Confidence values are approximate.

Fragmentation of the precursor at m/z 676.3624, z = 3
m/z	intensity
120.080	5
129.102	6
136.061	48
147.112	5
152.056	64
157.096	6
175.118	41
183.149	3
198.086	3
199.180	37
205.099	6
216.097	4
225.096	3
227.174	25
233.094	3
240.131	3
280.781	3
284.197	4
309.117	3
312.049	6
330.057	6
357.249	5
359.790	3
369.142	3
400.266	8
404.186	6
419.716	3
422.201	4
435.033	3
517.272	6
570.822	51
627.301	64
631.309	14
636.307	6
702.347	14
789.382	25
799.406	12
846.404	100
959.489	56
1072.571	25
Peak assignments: y1 +R at 175.118, y3 +ND at 404.186, y4 +I at 517.272, y5 +N at 631.309, y6 +A at 702.347, y7 +S at 789.382, y8 +G at 846.404, y9 +I at 959.489, y10 +I at 1072.571, b2 +LL at 227.174, a2 at 199.180, int. NT-18 at 198.086, int. NT at 216.097, int. IIG at 284.197
Putative peptide: LLIADDNTVIIGSANINDR [99%]
PTMs: none; Chemical formula: C86H147N25O31; Calculated monoisotopic mass: 2026.0695 Da; Matched intensity: 52%; Cleavages seen: 10 of 18; Source protein: Phospholipase D1 (PLD1, Q13393); Residues: 899-917; Organism: Homo sapiens; Precursor neutral mass: 2026.065 Da; Order taken from the database: I3-V9, N17-D18

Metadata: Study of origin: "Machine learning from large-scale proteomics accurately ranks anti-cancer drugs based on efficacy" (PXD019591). The biological source of the sample is Homo sapiens. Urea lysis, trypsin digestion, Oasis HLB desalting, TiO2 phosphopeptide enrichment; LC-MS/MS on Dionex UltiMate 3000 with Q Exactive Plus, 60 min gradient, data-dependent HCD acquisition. Conditions of this sample: material: cancer cell line. The digest was prepared with trypsin. Which instrument? Q Exactive Plus.